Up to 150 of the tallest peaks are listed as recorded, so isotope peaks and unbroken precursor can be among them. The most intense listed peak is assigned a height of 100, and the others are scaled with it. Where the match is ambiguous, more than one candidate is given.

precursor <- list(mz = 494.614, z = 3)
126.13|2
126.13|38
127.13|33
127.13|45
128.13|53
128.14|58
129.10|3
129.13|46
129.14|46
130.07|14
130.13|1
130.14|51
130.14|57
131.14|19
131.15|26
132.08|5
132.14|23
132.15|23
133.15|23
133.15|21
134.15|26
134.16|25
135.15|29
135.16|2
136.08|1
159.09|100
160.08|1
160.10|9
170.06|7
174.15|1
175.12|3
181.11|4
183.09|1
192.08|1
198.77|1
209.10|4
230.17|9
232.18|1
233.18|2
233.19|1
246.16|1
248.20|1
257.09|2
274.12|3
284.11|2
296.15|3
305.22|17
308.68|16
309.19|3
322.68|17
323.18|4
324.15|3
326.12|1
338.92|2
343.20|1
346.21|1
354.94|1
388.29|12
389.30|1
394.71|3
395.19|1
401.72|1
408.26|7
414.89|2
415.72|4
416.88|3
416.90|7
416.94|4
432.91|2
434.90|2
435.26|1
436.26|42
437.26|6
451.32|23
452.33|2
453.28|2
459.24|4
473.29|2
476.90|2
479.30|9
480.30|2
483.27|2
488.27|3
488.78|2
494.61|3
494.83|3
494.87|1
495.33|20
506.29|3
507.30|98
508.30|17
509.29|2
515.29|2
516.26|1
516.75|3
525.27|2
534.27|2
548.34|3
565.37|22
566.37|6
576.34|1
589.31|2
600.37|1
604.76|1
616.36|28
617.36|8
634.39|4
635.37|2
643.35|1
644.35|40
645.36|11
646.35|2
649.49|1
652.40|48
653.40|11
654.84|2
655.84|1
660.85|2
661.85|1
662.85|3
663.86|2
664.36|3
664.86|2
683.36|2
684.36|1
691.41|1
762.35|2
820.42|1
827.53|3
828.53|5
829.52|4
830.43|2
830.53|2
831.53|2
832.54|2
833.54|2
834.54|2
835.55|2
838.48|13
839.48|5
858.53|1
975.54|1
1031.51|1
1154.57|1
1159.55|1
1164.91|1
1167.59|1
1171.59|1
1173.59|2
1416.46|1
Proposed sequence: (tmtpro)-MAHWSNK(tmtpro)
Confidence: 0.99
Calculated monoisotopic mass: 1480.8106 Da | Explained intensity: 84% | Backbone bonds with an ion: 6 of 6 | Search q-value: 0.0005 | Source protein: Glutathione S-transferase Mu 1 (Gstm1, P10649) | Protein positions: 212-218 | Observed mass: 1480.820 Da
Annotation:
159.09,W immonium
507.30,b2+
128.14,reporter
130.14,reporter
128.13,reporter
130.14,reporter
652.40,y3+
129.14,reporter
129.13,reporter
127.13,reporter
436.26,b1+
644.35,b3+
126.13,reporter
127.13,reporter
135.15,reporter
616.36,a3+
131.15,reporter
134.15,reporter
134.16,reporter
133.15,reporter
132.15,reporter
132.14,reporter
451.32,y1+
565.37,y2+
133.15,reporter
131.14,reporter
322.68,b3++
305.22,cleaved tag
508.30,b2+ isotope
838.48,y4+
645.36,b3+ isotope
653.40,y3+ isotope
160.10,W immonium isotope
479.30,a2+
617.36,a3+ isotope
408.26,a1+
437.26,b1+ isotope
566.37,y2+ isotope
839.48,y4+ isotope
459.24,b5++
415.72,b4++
181.11,int(AH-CO)
323.18,b3++ isotope
634.39,y3-H2O+
209.10,int(AH)
548.34,y2-NH3+
488.27,y5++
324.15,int(HW)
274.12,int(WS)
296.15,int(HW-CO)
494.61,prec+++
830.43,b4+
635.37,y3-NH3+
126.13,reporter
135.16,reporter
452.33,y1+ isotope
488.78,y5++ isotope
480.30,a2+ isotope
130.13,reporter
395.19,int(AHW)
1031.51,b6+
516.26,b6++
975.54,y5+

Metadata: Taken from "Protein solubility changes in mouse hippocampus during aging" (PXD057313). Organism of origin: Mus musculus. Conditions of this sample: run type: fraction series; material: hippocampus; fraction: 20. Digested with trypsin. Acquired on Orbitrap Exploris 480 with HCD.